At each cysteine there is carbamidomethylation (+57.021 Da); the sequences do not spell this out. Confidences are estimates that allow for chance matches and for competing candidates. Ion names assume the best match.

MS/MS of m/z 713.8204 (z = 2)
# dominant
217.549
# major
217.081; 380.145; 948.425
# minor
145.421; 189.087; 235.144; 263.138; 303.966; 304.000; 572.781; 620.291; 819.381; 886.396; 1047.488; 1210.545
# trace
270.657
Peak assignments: y5 620.291, y7 819.381, y8 948.425, y9 1047.488, y10 1210.545, b2 217.081, b3 380.145, a2 189.087, internal YV-CO 235.144, internal YV 263.138
Assignment: SEYVEAQESQEK [90%]
Mods: none | Theoretical neutral mass: 1425.6260 Da | Precursor error: +0.2 ppm | Explained intensity: 58% | Order taken from the database: S1-E2, A6-Q7, E8-K12

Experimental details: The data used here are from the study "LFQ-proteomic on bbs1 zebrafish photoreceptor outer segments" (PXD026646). The origin of the sample is Danio rerio. Experimental condition: material: photoreceptor outer segments (retina); genotype: bbs1 knockout; time: adult, 5 months; extract: sucrose gradient enriched outer segments. Cleavage enzyme: trypsin. Instrument: Q Exactive HF, HCD.